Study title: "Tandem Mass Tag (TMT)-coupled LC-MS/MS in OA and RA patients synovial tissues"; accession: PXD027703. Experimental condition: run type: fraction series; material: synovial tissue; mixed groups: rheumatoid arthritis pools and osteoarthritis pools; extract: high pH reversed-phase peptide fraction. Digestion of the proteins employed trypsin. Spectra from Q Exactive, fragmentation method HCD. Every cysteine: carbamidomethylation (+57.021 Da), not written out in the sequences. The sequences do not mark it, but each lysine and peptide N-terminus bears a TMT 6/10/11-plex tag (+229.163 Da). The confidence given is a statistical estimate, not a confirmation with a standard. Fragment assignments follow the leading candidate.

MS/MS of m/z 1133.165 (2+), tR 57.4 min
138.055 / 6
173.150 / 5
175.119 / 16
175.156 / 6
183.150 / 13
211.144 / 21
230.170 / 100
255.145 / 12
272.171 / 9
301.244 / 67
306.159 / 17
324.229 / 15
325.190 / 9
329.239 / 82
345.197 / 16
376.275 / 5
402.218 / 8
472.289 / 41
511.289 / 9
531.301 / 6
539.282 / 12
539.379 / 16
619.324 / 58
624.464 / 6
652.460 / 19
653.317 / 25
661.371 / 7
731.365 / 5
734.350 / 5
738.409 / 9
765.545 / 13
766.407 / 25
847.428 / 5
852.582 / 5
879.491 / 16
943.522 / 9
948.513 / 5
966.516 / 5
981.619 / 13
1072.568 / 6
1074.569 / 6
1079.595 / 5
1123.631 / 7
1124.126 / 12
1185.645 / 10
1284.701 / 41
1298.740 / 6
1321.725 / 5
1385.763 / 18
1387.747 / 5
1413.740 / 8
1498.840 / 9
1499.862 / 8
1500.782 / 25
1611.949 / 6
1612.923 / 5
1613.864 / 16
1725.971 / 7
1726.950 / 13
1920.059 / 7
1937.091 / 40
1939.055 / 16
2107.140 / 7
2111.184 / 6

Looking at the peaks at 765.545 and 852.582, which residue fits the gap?
Here the gap is 87.037, a match for serine (S) with its residue mass of 87.032.

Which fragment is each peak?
{"175.12": "y1 +R", "306.16": "y2 +M", "619.32": "y5 +ALE", "734.35": "y6 +D", "847.43": "y7 +I", "1074.57": "y9 +NI", "1284.70": "y11 +PI", "1413.74": "y12 +E", "1500.78": "y13 +S", "1613.86": "y14 +L", "1726.95": "y15 +L", "1937.09": "y17 +PL", "329.24": "b1 +V", "539.38": "b3 +PL", "652.46": "b4 +L", "765.55": "b5 +L", "852.58": "b6 +S", "981.62": "b7 +E", "1920.06": "y17-NH3", "301.24": "a1", "624.46": "a4", "183.15": "PL-CO internal", "211.14": "PL internal", "324.23": "PLL internal", "325.19": "PIN internal", "230.17": "cleaved tag"}

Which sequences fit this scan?
VPLLLSEPINIIDALEMR (confidence 90%)
Further peaks fit a co-eluting peptide: DGHNLISLLEVLSGDSLPR, charge 2, m/z 1132.63; its peaks: y2 272.17, b2 402.22, y4 472.29, b3 539.28, b4 653.32, y7 731.37, b5 766.41, b6 879.49, y9 943.52, b7 966.52, y10 1072.57, y11 1185.65, y12 1298.74, b10 1321.73, y13 1385.76, y14 1498.84, y16 1725.97